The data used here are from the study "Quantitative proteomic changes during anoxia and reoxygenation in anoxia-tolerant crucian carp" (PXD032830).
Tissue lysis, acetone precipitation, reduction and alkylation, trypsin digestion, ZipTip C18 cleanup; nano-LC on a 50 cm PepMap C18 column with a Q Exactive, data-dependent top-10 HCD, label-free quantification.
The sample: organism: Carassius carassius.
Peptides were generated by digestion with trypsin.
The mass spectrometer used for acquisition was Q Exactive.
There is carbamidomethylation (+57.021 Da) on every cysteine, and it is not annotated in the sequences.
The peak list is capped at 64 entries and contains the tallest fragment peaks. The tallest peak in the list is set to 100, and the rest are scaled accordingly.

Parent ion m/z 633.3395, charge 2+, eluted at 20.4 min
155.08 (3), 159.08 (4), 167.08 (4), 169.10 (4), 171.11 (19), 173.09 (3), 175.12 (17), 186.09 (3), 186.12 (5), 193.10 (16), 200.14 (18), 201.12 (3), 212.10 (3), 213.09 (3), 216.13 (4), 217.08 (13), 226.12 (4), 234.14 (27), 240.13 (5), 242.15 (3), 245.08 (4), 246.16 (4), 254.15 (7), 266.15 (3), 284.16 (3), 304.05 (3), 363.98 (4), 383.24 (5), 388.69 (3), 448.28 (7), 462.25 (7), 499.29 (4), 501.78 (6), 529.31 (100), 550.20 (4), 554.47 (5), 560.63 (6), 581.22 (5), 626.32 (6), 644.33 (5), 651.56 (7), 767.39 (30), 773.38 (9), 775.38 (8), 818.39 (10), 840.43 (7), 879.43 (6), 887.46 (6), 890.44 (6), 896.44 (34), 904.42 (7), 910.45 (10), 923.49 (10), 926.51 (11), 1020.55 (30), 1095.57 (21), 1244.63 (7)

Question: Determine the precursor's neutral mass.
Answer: 1264.664 Da, the result of (m/z minus 1.00728) times 2.

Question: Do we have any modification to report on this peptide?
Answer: None.

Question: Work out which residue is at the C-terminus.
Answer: K = lysine.

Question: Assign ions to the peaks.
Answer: y2 +SK 234.14 | y4 +TI 448.28 | y7 +GFD 767.39 | y8 +E 896.44 | y10 +AK 1095.57 | b2 +AV 171.11 | b3 +A 242.15 | b5 +KE 499.29 | b8 +GFD 818.39 | y2-H2O 216.13

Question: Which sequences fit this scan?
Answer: AVAKEGFDTISK (secure)

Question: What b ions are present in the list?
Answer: b2, b3, b5 and b8.

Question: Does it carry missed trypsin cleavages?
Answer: 1 left uncut: after K4.

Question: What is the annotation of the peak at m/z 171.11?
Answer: The signal at m/z 171.11 is annotated b2: the first 2 residues (AV), charge 1+.